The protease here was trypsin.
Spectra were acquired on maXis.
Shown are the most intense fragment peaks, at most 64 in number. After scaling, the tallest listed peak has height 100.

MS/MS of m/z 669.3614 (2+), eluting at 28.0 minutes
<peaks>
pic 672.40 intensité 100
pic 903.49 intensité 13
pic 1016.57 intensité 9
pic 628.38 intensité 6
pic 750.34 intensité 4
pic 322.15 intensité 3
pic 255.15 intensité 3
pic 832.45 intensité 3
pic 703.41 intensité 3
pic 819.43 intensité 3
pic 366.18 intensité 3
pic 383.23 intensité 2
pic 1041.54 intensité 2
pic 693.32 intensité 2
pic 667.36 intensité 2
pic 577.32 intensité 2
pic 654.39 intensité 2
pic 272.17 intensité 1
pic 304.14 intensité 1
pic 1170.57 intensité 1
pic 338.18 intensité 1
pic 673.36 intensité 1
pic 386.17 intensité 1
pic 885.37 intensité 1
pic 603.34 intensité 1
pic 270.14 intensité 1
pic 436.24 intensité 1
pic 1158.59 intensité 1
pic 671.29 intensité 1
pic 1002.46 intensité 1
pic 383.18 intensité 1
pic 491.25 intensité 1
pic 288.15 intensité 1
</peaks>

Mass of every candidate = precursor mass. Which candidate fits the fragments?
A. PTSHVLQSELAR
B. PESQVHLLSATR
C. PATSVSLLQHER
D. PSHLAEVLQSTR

Result: D, PSHLAEVLQSTR. Matched b and y ions stand at 0 for A, 0 for B, 1 for C and 7 for D.

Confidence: 99%
Explained peaks: 304.14 is b3-H2O, 322.15 is b3, 491.25 is y4, 577.32 is y10²⁺, 703.41 is y6, 832.45 is y7, 903.49 is y8, 1016.57 is y9